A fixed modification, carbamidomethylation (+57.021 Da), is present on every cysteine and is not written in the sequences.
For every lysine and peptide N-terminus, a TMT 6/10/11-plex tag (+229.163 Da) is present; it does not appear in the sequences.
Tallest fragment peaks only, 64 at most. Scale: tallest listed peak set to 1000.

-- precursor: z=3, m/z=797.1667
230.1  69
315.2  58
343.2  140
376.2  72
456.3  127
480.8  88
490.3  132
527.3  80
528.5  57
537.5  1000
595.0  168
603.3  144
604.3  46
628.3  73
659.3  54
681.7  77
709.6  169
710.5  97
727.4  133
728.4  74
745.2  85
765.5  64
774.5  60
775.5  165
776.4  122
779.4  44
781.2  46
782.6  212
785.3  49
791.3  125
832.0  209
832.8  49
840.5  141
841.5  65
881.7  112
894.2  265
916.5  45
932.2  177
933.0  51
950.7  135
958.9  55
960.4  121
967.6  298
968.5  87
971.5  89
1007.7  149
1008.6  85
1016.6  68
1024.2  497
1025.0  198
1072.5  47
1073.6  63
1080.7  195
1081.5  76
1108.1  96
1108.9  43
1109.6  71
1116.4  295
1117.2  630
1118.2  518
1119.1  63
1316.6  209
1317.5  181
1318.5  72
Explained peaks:
- y(1), 376.2
- y(2), 490.3
- y(3), 603.3
- y(4)++, 480.8
- y(5), 1073.6
- y(6)++, 595.0
- y(9)++, 775.5
- y(10)++, 832.0
- y(11)++, 881.7
- y(12)++, 932.2
- y(13)++, 967.6
- y(14)++, 1024.2
- b(1), 343.2
- b(2), 456.3
- b(3), 527.3
- b(4), 628.3
- b(5), 727.4
- b(6), 840.5
- b(7), 971.5
- b(8), 1072.5
- b(10), 1316.6
- b(12)++, 894.2
- b(13)++, 950.7
- b(14)++, 1007.7
- a(1), 315.2
- prec-H2O+++, 791.3
- y(3) iso1, 604.3
- b(5) iso1, 728.4
- b(6) iso1, 841.5
- b(10) iso1, 1317.5
Peptide call: IIATVLMTEDIKLNK (99%)
Mass error: +6.2 ppm | Intensity explained: 46% | Backbone bonds with an ion: 14 of 14 | Source protein: Eukaryotic translation initiation factor 4 gamma 1 (EIF4G1, Q04637) | Species: Homo sapiens | Neutral mass: 2388.478 Da | Order not shown by the fragments: none

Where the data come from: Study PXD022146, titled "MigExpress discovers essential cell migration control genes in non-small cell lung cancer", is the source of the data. The analysed material came from Homo sapiens. Recorded for this sample: material: cultured cells (cell lysate); medium: RPMI with 10% FBS. The proteins were cleaved with trypsin. For these measurements the instrument was Orbitrap Fusion Lumos and fragmentation was done by CID. Fragment masses are of low resolution, good to about 0.5 m/z.